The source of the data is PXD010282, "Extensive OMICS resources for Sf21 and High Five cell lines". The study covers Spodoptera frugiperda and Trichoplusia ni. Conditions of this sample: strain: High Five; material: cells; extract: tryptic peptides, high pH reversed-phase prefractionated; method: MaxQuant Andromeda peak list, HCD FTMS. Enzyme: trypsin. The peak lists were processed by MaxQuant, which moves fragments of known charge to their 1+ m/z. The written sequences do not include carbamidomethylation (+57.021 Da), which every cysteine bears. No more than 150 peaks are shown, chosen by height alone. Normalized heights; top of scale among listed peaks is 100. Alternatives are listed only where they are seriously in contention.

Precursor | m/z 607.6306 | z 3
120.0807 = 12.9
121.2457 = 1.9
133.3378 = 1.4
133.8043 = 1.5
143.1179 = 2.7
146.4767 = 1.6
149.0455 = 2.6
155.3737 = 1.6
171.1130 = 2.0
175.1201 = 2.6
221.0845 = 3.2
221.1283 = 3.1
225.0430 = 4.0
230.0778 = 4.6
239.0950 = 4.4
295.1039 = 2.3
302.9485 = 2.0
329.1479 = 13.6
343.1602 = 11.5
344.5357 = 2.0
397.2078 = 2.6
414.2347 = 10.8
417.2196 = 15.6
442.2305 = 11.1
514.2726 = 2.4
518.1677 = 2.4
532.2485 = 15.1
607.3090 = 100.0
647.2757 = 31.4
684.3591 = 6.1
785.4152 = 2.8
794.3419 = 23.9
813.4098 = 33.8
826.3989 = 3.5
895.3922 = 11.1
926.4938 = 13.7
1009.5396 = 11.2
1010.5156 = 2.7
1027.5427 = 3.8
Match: AVIREN[Deamidated]ELTFDDGANR
Est. probability: 95%
Other possibilities: none
Intensity explained: 50%
Measured neutral mass: 1819.870 Da
Marked peaks:
imm(F) 120.0807
a_2 143.1179
b_2 171.1130
y_1 175.1201
y_4 417.2196
b_9^2+ 514.2726
y_5 532.2485
y_6 647.2757
b_6 684.3591
a_7 785.4152
y_7 794.3419
b_7 813.4098
y_8 895.3922
b_8 926.4938
b_9-H2O 1009.5396
b_9-NH3 1010.5156
b_9 1027.5427